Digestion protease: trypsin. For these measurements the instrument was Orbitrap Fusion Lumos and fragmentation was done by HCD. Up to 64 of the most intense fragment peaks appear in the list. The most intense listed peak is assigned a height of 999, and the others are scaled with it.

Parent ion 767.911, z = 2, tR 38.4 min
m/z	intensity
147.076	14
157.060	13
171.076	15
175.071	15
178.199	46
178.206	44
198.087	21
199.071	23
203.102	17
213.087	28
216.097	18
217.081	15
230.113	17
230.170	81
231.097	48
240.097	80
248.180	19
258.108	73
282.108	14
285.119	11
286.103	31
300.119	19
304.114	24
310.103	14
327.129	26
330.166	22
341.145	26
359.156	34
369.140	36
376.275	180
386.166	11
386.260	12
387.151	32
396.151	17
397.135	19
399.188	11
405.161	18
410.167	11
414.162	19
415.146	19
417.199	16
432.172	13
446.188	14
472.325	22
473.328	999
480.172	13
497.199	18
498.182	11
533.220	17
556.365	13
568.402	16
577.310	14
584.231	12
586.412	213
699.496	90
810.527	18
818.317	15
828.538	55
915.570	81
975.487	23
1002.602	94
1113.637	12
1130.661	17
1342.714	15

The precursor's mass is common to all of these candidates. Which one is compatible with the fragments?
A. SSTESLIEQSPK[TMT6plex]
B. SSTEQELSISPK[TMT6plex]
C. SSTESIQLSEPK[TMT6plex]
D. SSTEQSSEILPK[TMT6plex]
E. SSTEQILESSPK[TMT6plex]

Candidate D, SSTEQSSEILPK[TMT6plex].

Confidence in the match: confident, 99%
Fragment assignments:
376.275: y(1) +K[TMT6plex]
473.328: y(2) +P
586.412: y(3) +L
699.496: y(4) +I
828.538: y(5) +E
915.570: y(6) +S
1002.602: y(7) +S
1130.661: y(8) +Q
175.071: b(2) +SS
405.161: b(4) +TE
533.220: b(5) +Q
568.402: y(3)-H2O
810.527: y(5)-H2O
1113.637: y(8)-NH3
157.060: b(2)-H2O
258.108: b(3)-H2O
387.151: b(4)-H2O
818.317: b(8)-H2O
147.076: a(2)
198.087: internal QS-H2O
199.071: internal SE-H2O
203.102: internal TE-CO
213.087: internal TE-H2O
216.097: internal QS
217.081: internal SE
231.097: internal TE
286.103: internal SSE-H2O
304.114: internal SSE
330.166: internal SEI
341.145: internal TEQ-H2O
359.156: internal TEQ
417.199: internal SSEI
432.172: internal EQSS
446.188: internal STEQ
230.170: intact tag